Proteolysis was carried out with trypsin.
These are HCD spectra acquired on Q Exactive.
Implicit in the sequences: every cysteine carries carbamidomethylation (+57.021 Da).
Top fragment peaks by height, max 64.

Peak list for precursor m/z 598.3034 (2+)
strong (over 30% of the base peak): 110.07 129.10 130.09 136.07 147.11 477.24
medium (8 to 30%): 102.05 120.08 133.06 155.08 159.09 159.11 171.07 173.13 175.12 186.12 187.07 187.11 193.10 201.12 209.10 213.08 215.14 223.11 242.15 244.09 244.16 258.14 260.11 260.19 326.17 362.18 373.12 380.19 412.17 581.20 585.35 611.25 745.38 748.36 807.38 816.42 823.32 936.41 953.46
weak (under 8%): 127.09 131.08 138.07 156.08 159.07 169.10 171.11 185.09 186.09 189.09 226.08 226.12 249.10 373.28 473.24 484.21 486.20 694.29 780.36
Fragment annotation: y(1)+ +K at 147.11 | y(2)+ +L at 260.19 | y(3)+ +I at 373.28 | y(5)+ +PD at 585.35 | y(6)+ +C at 745.38 | y(7)+ +A at 816.42 | y(8)++ +H at 477.24 | b(3)+ +LEH at 380.19 | b(5)+ +AC at 611.25 | b(7)+ +PD at 823.32 | b(7)++ at 412.17 | b(8)+ +I at 936.41 | y(1)-H2O+ at 129.10 | y(1)-NH3+ at 130.09 | b(3)-H2O+ at 362.18 | a(2)+ at 215.14 | internal-PD-CO at 185.09 | internal-HA at 209.10 | internal-PD at 213.08 | internal-PDI at 326.17 | internal-CPD at 373.12 | internal-CPDI at 486.20 | E immonium at 102.05 | H immonium at 110.07
ID: LEHACPDILK (highly likely, 90%)
Chemical formula: C52H86N14O16S
Precursor error: -12.1 ppm
Residues whose order the peaks leave open: L1-E2, P6-D7